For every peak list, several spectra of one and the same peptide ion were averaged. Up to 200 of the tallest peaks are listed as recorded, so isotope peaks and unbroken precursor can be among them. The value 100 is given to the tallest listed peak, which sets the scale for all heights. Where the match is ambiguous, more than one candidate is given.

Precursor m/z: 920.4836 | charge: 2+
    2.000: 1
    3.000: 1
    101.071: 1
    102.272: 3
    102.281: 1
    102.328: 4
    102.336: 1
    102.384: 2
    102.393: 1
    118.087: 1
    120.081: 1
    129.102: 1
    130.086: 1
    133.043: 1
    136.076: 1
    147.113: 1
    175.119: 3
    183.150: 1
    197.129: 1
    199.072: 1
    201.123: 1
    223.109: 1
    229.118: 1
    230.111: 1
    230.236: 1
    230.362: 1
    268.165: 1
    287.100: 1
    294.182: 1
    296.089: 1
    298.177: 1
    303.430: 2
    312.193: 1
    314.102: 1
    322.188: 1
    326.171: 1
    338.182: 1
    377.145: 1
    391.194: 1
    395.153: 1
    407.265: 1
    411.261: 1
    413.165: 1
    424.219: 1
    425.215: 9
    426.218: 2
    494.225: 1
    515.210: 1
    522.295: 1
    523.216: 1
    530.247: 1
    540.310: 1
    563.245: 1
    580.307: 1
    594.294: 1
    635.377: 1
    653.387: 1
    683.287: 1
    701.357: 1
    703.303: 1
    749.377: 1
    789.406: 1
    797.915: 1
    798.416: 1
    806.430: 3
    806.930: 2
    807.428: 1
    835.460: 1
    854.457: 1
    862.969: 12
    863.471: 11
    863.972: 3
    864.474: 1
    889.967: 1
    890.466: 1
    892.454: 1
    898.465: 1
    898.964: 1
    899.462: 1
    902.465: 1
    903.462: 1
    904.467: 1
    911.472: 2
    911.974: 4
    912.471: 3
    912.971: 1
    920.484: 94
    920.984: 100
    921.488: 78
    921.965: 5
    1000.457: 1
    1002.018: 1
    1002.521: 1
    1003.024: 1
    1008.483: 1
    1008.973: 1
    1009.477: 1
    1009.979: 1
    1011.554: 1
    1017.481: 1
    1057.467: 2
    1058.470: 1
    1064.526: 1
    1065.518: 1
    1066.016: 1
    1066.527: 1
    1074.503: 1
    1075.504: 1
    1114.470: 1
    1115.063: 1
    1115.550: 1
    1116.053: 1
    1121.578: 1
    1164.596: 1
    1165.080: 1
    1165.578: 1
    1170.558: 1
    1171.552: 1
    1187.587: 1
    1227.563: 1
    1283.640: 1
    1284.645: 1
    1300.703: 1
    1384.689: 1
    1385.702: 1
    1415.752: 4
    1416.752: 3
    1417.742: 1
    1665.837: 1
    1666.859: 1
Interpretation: DLPITLLGGTRYDSYR (99%)
Modified residues: none
Elemental formula: C82H130N22O26
Theoretical neutral mass: 1838.9527 Da
Share of listed intensity explained: 86%
Order taken from the database: G9-R11, Y12-D13
Peaks accounted for: 175.119 -> y1 +R; 338.182 -> y2 +Y; 425.215 -> y3 +S; 703.303 -> y5 +YD; 1017.481 -> y8 +GTR; 1074.503 -> y9 +G; 1187.587 -> y10 +L; 594.294 -> y10²⁺; 701.357 -> y12²⁺ +TL; 806.430 -> y14²⁺ +PI; 862.969 -> y15²⁺ +L; 229.118 -> b2 +DL; 326.171 -> b3 +P; 540.310 -> b5 +IT; 653.387 -> b6 +L; 1415.752 -> b13; 1665.837 -> b15 +SY; 523.216 -> y4-NH3; 1000.457 -> y8-NH3; 1057.467 -> y9-NH3; 1170.558 -> y10-NH3; 1283.640 -> y11-NH3; 1384.689 -> y12-NH3; 797.915 -> y14-NH3²⁺; 854.457 -> y15-NH3²⁺; 522.295 -> b5-H2O; 635.377 -> b6-H2O; 201.123 -> a2; 298.177 -> a3; 911.472 -> p-H2O²⁺; 911.974 -> p-NH3²⁺; 920.484 -> p²⁺; 294.182 -> internal-PIT-H2O; 312.193 -> internal-PIT; 136.076 -> immonium Y; 426.218 -> y3+i; 798.416 -> y14-NH3²⁺+i; 806.930 -> y14²⁺+i; 807.428 -> y14²⁺+2i; 863.471 -> y15²⁺+i; 863.972 -> y15²⁺+2i; 864.474 -> y15²⁺+3i; 912.471 -> p-NH3²⁺+i; 912.971 -> p-NH3²⁺+2i; 920.984 -> p²⁺+i; 921.488 -> p²⁺+2i; 1058.470 -> y9-NH3+i; 1075.504 -> y9+i; 1171.552 -> y10-NH3+i; 1284.645 -> y11-NH3+i; 1385.702 -> y12-NH3+i; 1416.752 -> b13+i; 1417.742 -> b13+2i; 1666.859 -> b15+i

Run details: Derived from Escherichia coli. The peptide ions were fragmented by HCD.